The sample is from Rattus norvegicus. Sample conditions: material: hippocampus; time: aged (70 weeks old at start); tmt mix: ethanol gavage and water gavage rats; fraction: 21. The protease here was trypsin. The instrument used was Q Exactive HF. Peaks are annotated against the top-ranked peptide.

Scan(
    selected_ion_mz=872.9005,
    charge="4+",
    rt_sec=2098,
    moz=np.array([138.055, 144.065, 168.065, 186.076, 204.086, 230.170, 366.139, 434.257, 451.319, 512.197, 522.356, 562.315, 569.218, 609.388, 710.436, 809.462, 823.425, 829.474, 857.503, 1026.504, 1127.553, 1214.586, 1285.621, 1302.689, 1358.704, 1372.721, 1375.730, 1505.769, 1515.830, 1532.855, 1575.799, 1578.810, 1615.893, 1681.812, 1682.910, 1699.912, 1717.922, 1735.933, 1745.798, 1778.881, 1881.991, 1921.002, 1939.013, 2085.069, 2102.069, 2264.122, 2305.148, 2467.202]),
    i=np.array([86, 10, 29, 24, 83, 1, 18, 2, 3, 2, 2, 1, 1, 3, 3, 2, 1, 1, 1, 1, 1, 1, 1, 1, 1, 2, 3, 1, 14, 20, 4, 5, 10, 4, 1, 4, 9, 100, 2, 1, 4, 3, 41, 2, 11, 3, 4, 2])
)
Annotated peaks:
m/z 451.319: y1 +K[+304.2071]
m/z 522.356: y2 +A
m/z 609.388: y3 +S
m/z 710.436: y4 +T
m/z 857.503: y5 +F
m/z 434.257: b1 +[+304.2071]-E
m/z 562.315: b2 +Q
m/z 823.425: b4 +NF
m/z 138.055: HexNAc fragment
m/z 144.065: HexNAc fragment
m/z 168.065: HexNAc-2H2O
m/z 186.076: HexNAc-H2O
m/z 204.086: HexNAc
m/z 366.139: HexHexNAc
m/z 512.197: HexHexNAcFuc
m/z 1532.855: Y0
m/z 1735.933: Y1
m/z 1881.991: Y1+Fuc
m/z 1939.013: Y2
m/z 2085.069: Y2+Fuc
Peptide: [+304.2071]-EQNFTSAK[+304.2071] plus an N-glycan near 1956 Da; its composition is open (confidence 0.90)
Observed mass: 3487.573 Da